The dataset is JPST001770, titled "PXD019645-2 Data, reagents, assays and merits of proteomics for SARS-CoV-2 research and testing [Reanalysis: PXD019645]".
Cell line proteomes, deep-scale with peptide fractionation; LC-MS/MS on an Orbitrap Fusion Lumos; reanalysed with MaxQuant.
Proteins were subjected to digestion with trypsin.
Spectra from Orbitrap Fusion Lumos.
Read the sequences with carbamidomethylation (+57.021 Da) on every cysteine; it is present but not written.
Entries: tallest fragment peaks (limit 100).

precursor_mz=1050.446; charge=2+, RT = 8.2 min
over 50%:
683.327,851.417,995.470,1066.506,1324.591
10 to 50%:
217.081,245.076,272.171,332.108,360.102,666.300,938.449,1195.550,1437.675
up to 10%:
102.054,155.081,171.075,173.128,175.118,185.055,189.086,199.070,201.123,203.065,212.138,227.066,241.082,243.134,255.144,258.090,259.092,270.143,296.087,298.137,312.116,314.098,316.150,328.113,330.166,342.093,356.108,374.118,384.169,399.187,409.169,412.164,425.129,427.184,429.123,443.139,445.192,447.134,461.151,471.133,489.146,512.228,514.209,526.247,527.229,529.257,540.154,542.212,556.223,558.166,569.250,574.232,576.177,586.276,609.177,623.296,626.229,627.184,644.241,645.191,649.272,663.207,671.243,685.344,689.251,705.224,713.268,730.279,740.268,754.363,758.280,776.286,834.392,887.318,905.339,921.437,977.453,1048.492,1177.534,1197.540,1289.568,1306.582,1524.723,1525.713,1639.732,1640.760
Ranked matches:
* SEDEDSLEEAGSPAPGPCPR: 99%
Chemical formula: C84H130N24O37S
Intensity explained: 86%
Backbone bonds with an ion: 17 of 19
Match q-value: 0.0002
Peak identities: y8 = 851.42, y6 = 683.33, y10 = 995.47, y11 = 1066.51, y13 = 1324.59, y12 = 1195.55, y9 = 938.45, y6-NH3 = 666.30, b3 = 332.11, y14 = 1437.68, internal-ED = 245.08, b2 = 217.08, internal-DED = 360.10, y2 = 272.17, b3-H2O = 314.10, y13-H2O = 1306.58, y5 = 586.28, y4 = 529.26, internal-PGPC = 412.16, y12-H2O = 1177.53, y7 = 754.36, b5-H2O = 558.17, a2 = 189.09, b4 = 461.15, b6 = 663.21, b5 = 576.18, y8-NH3 = 834.39, y10-H2O = 977.45, b7-H2O = 758.28, internal-DEDS = 447.13, b4-H2O = 443.14, y2-NH3 = 255.14, internal-EE = 259.09, y4-NH3 = 512.23, y5-NH3 = 569.25, internal-DSL-H2O = 298.14, internal-SL = 201.12, internal-ED-H2O = 227.07, b2-H2O = 199.07, internal-DED-H2O = 342.09, internal-EDE-H2O = 356.11, b7 = 776.29, y1 = 175.12, internal-EDED = 489.15, y11-H2O = 1048.49, internal-LE = 243.13, internal-EDE = 374.12, internal-SL-CO = 173.13, internal-DS = 203.07, y16 = 1639.73, internal-PC = 258.09, b8 = 905.34, b8-H2O = 887.32, internal-EDSL = 445.19, imm. E = 102.05, internal-DSL = 316.15, internal-SLE = 330.17, internal-EE-H2O = 241.08, internal-PG = 155.08, internal-DS-H2O = 185.06